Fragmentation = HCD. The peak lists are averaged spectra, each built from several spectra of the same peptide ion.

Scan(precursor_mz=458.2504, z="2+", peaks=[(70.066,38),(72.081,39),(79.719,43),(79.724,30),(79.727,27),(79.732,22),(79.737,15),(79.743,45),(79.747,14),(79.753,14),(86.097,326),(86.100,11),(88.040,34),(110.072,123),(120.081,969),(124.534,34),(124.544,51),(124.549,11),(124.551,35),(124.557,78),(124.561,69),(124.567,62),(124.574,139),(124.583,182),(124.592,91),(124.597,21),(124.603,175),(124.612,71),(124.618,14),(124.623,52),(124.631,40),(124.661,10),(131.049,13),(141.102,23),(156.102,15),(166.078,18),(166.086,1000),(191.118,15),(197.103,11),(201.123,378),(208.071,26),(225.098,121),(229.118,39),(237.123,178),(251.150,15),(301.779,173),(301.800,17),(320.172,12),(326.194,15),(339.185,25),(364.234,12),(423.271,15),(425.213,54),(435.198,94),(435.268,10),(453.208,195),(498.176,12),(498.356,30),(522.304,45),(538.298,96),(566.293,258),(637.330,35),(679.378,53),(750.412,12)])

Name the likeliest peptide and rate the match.
DISHLLAF (confidence 99%)

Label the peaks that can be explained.
immonium L/I (86.097), a1 (88.040), immonium H (110.072), immonium F (120.081), y1 (166.086), internal-SH-CO (197.103), a2 (201.123), internal-SH (225.098), b2 (229.118), y2 (237.123), internal-HL (251.150), internal-HLL (364.234), a4 (425.213), b4-H2O (435.198), internal-HLLA (435.268), b4 (453.208), a5 (538.298), b5 (566.293), b6 (679.378), b7 (750.412)

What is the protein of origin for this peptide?
Probable zinc protease PqqL (pqqL, P31828), residues 818 to 825.

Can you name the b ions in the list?
b2, b4, b5, b6 and b7.